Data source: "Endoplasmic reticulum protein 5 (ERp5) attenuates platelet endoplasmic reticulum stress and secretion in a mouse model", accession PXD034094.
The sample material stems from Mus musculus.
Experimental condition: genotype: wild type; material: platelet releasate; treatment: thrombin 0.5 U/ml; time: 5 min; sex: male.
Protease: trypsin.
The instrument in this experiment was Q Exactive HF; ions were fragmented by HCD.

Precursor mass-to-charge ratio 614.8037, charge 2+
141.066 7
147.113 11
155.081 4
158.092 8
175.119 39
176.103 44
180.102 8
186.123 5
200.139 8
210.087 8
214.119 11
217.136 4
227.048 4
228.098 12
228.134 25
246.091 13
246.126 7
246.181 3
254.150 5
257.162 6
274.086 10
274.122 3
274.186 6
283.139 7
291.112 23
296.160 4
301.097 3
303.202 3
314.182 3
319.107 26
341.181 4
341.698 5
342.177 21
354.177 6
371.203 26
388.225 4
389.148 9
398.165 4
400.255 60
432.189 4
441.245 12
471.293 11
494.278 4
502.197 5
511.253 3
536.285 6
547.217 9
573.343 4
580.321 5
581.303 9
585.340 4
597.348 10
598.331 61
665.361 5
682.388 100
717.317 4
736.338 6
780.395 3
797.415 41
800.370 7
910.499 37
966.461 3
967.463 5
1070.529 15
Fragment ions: 147.113 = y1 +K; 246.181 = y2 +V; 303.202 = y3 +G; 400.255 = y4 +P; 471.293 = y5 +A; 585.340 = y6 +N; 682.388 = y7 +P; 341.698 = y7^2; 797.415 = y8 +D; 910.499 = y9 +L; 1070.529 = y10 +C(cam); 319.107 = b2 +(cam)-TC(cam); 432.189 = b3 +L; 547.217 = b4 +D; 665.361 = y7-17; 780.395 = y8-17; 301.097 = b2-18; 291.112 = a2; 155.081 = internal PG; 246.126 = internal C(cam)L-28; 254.150 = internal PGV; 274.122 = internal C(cam)L; 283.139 = internal PNA; 389.148 = internal C(cam)LD; 398.165 = internal DPNA; 536.285 = internal PNAPGV
Proposed peptide: (cam)-TC(cam)LDPNAPGVK, probable
Modifications: carbamidomethylation on the N-terminus and carbamidomethylation on C2 | Chemical formula: C51H85N15O18S | Calculated mass: 1227.5918 Da | Mass error: +0.9 ppm | Share of listed intensity explained: 49% | Bond coverage: 10 of 10 | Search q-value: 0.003 | Neutral mass: 1227.593 Da